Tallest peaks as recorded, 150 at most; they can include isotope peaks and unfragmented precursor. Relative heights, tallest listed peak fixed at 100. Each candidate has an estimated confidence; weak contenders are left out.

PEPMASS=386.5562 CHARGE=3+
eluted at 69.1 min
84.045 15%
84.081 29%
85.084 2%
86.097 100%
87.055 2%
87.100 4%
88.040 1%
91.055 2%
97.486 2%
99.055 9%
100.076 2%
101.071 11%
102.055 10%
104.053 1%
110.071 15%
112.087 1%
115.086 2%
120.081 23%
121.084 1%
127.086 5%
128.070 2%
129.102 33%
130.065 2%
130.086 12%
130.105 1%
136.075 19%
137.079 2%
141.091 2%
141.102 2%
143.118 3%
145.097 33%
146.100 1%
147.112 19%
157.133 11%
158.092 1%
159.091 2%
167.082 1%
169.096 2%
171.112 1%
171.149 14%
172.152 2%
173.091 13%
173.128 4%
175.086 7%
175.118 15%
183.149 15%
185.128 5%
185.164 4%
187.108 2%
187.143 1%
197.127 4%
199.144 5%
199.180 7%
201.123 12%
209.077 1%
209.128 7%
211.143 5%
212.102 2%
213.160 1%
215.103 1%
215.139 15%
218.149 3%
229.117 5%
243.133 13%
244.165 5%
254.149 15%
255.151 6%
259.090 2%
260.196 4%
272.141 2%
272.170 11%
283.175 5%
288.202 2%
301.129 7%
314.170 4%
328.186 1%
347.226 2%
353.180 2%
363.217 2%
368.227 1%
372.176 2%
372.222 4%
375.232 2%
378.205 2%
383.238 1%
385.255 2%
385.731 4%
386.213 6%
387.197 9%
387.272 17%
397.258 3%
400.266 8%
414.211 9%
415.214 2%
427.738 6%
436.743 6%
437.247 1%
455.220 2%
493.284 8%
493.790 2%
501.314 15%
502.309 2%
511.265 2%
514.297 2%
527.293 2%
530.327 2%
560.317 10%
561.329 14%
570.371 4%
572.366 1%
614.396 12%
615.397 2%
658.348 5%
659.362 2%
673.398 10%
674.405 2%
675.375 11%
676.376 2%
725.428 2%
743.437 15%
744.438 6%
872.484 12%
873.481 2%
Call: TALEELTKPR
Assignment confidence: 99%
Modifications: none
Monoisotopic mass: 1156.6452 Da
Error: +1.4 ppm
Intensity explained: 40%
Observed mass: 1156.647 Da
Order taken from the database: T1-A2
Peak assignments:
- 84.045: E-H2O immonium
- 84.081: K-NH3 immonium
- 85.084: K-NH3 immonium iso1
- 86.097: L/I immonium
- 87.100: L/I immonium iso1
- 102.055: E immonium
- 112.087: R-NH3 immonium
- 145.097: a2
- 146.100: a2 iso1
- 158.092: y1-NH3
- 173.091: b2
- 175.118: y1
- 272.170: y2
- 314.170: int. ALE
- 363.217: y6-H2O^2
- 372.176: int. LEE
- 372.222: y6^2
- 383.238: y3-NH3
- 400.266: y3
- 427.738: y7-H2O^2
- 436.743: y7^2
- 437.247: y7^2 iso1
- 493.284: y8^2
- 493.790: y8^2 iso1
- 501.314: y4
- 614.396: y5
- 615.397: y5 iso1
- 725.428: y6-H2O
- 743.437: y6
- 744.438: y6 iso1
- 872.484: y7
- 873.481: y7 iso1

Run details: Source species: Saccharomyces cerevisiae. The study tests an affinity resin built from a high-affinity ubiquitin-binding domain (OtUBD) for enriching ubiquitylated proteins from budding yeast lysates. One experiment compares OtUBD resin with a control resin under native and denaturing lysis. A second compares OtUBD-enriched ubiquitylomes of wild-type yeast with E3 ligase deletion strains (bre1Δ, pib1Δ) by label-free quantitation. Recorded for this sample: material: whole cell lysate, affinity pulldown eluate; medium: YPD; time: mid-exponential phase. Protein digestion was performed with trypsin. MS used: Q Exactive.